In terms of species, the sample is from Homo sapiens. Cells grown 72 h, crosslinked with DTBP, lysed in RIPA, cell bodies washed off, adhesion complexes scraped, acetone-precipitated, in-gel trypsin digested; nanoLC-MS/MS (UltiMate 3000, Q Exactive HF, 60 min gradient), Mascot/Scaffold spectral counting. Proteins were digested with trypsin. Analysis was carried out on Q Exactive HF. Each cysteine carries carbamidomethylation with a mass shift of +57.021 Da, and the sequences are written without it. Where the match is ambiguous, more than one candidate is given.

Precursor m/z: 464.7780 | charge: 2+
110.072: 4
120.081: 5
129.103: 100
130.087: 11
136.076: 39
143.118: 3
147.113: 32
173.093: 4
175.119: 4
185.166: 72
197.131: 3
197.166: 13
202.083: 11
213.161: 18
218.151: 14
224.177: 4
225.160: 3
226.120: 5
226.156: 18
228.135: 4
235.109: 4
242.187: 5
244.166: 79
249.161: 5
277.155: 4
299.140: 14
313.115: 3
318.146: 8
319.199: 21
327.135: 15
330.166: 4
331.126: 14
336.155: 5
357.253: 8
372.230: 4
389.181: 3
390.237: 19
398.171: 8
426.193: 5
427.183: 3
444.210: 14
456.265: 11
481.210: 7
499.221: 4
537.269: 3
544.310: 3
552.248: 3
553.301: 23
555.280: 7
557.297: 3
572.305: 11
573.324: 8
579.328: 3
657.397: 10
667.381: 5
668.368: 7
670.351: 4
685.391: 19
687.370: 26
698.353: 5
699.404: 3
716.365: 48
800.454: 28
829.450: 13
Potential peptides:
#1 KINSELPK (prob. 75%)
Fragment assignments: y1-H2O 129.103; y1-NH3 130.087; y1 147.113; b2-H2O 224.177; b2-NH3 225.160; y2-H2O 226.156; b2 242.187; y2 244.166; internal NSE-H2O 313.115; internal SEL 330.166; internal NSE 331.126; y3 357.253; internal INSE 444.210; precursor-NH3++ 456.265; a5 544.310; b5-NH3 555.280; b5 572.305; y5 573.324; a6 657.397; b6-H2O 667.381; b6-NH3 668.368; b6 685.391; y6 687.370; y7 800.454